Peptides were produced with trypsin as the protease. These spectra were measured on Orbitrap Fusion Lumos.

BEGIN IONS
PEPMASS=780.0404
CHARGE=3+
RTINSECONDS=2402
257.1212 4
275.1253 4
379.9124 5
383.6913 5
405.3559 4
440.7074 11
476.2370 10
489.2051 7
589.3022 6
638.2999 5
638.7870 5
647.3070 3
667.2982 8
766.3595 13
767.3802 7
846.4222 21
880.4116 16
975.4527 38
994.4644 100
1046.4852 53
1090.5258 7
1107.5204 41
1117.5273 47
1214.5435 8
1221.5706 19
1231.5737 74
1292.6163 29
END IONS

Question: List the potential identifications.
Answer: HHQTYVNNLNAAEEQLEEAK
Chance of being right: 0.99

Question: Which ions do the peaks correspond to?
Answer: 275.1253 [b2], 383.6913 [b6++], 440.7074 [b7++], 476.2370 [y4], 489.2051 [b8-NH3++], 638.2999 [b11-NH3++], 667.2982 [b5], 766.3595 [b6], 846.4222 [y7], 880.4116 [b7], 975.4527 [y8], 994.4644 [b8], 1046.4852 [y9], 1090.5258 [b9-NH3], 1107.5204 [b9], 1117.5273 [y10], 1214.5435 [y11-NH3], 1221.5706 [b10], 1231.5737 [y11], 1292.6163 [b11]

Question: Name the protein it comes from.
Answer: Superoxide dismutase [Mn], mitochondrial (Sod2, Q00637), residues 47 to 66.